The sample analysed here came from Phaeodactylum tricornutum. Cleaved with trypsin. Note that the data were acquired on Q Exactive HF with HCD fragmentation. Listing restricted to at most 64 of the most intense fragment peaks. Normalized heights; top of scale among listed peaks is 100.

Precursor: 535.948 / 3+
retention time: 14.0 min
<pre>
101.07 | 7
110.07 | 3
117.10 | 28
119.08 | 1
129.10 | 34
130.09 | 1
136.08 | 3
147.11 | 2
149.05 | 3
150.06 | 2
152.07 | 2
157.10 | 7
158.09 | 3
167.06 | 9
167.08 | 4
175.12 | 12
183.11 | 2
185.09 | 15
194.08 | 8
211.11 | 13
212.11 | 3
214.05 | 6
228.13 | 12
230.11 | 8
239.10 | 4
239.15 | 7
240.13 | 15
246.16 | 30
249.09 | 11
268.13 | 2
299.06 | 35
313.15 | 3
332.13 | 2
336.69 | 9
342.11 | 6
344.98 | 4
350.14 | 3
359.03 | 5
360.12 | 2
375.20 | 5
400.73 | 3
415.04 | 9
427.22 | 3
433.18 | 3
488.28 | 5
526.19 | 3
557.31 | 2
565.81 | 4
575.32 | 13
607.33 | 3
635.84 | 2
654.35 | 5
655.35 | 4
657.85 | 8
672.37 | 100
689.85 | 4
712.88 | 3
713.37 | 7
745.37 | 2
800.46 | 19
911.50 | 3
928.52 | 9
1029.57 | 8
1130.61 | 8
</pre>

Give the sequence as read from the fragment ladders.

The 3+ precursor at m/z 535.948 corresponds to a neutral mass of 1604.822 Da.

y series from the C-terminal end, starting value H2O + H+ (19.018):
y1 175.12: +156.10 = R
y2 246.16: +71.04 = A
y3 375.20: +129.04 = E
y4 488.28: +113.08 = L/I
y5 575.32: +87.04 = S
y6 672.37: +97.05 = P
y7 800.46: +128.09 = K
y8 928.52: +128.06 = Q
y9 1029.57: +101.05 = T
y10 1130.61: +101.04 = T
Last y ion to whole peptide (MH+): 475.22 = residues not identified by this step

Result: [475.22 Da]TTQKPSLEAR, incomplete where a mass is shown. Any L could be I.

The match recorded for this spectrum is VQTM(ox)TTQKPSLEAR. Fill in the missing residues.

- VQTM(ox): calculated 475.210, observed 475.22
Total: 1604.819 Da calculated, 1604.822 Da from the precursor.

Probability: 99%
Interpreted peaks:
101.07  Imm-Q
157.10  int(PS-CO)
158.09  y_1-NH3
167.08  int(PS-H2O)
175.12  y_1
185.09  int(PS)
211.11  b_2-NH3
228.13  b_2
230.11  int(QT)
246.16  y_2
249.09  int(TM(ox))
332.13  int(TM(ox)T-H2O)
336.69  y_6^2
350.14  int(TM(ox)T)
375.20  y_3
400.73  y_7^2
427.22  int(PSLE)
488.28  y_4
557.31  y_5-H2O
565.81  y_10^2
575.32  y_5
654.35  y_6-H2O
655.35  y_6-NH3
657.85  y_12-CH4SO^2
672.37  y_6
689.85  y_12^2
745.37  y_13-NH3^2
800.46  y_7
911.50  y_8-NH3
928.52  y_8
1029.57  y_9
1130.61  y_10